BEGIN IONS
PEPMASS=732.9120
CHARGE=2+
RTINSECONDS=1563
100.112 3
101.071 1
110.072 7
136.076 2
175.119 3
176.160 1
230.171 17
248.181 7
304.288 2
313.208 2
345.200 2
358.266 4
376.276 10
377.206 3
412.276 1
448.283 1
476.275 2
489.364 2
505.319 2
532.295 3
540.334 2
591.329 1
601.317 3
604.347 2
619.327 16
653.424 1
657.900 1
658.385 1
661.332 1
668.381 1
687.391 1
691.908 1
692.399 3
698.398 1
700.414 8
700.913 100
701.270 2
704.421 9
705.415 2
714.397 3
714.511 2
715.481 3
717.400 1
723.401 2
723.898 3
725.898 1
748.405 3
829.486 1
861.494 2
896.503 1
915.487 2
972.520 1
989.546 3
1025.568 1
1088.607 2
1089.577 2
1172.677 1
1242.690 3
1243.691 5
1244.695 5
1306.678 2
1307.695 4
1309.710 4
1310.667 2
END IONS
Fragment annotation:
  376.28 y1
  505.32 y2
  748.41 y4
  861.49 y5
  989.55 y6
  1088.61 y7
  377.21 b1
  476.28 b2
  358.27 y1-H2O
  972.52 y6-NH3
  412.28 b2-CH4SO
  540.33 b3-CH4SO
  653.42 b4-CH4SO
  896.50 b6-CH4SO
  448.28 a2
  700.91 precursor-CH4SO^2+
  101.07 imm(Q)
  230.17 intact tag
Best match: [TMT6plex]-M[Oxidation]VQLNEEK[TMT6plex]
How sure: high, 90%
Modifications: a TMT 6/10/11-plex tag on the N-terminus, oxidation on M1 and a TMT 6/10/11-plex tag on K8
Monoisotopic mass: 1463.8060 Da
Explained intensity: 53%
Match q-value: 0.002
Source protein: Golgin B1 (Golgb1, G3V6A8)
Location: 906-913
Neutral mass: 1463.809 Da
Order not shown by the fragments: N5-E6

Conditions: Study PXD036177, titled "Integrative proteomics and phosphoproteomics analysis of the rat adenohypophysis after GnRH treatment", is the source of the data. The sample under study is from Rattus norvegicus. Sample details: material: adenohypophysis; multiplexed conditions: negative control and GnRH (gonadorelin) treated. The protease used was trypsin. Instrument: Q Exactive HF; fragmentation: HCD.